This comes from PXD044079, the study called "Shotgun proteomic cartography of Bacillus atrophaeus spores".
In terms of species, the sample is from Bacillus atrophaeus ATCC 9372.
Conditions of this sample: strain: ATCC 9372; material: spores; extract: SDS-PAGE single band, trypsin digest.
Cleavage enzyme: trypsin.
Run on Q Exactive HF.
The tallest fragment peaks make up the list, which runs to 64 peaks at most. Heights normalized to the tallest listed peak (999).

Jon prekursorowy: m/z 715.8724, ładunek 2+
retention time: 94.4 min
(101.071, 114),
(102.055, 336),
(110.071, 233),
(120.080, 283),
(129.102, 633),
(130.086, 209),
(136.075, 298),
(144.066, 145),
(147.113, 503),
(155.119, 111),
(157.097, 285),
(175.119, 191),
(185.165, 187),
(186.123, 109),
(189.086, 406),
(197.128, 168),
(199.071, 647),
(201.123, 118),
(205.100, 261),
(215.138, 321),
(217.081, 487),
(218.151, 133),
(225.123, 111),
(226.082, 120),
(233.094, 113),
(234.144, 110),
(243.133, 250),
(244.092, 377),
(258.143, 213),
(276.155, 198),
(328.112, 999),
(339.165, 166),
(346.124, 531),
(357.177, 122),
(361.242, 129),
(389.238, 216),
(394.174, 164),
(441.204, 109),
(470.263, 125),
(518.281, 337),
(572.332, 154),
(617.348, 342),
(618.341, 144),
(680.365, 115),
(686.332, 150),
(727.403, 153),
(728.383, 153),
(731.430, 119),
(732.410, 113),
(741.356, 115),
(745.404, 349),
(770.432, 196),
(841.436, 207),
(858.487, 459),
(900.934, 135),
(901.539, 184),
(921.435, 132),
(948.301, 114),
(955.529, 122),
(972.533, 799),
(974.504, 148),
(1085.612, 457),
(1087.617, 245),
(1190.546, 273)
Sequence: DTELNLQVEIEK 99%
PTMs: none
Chemical formula: C61H103N15O24
Monoisotopic mass: 1429.7300 Da
Explained intensity: 61%
Bonds covered: 10 of 11
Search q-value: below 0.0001
Residues the ladder does not order: D1-T2
Peak assignments: imm Q 101.07, imm E 102.06, y1-18 129.10, y1-17 130.09, y1 147.11, a2 189.09, b2-18 199.07, internal-EL-28 215.14, b2 217.08, internal-EL-18 225.12, internal-EL 243.13, y2-18 258.14, y2 276.16, b3-18 328.11, internal-ELN-18 339.17, b3 346.12, internal-ELN 357.18, y3 389.24, y4 518.28, y5 617.35, b6 686.33, y6-18 727.40, y6-17 728.38, y6 745.40, y7 858.49, y8 972.53, y9 1085.61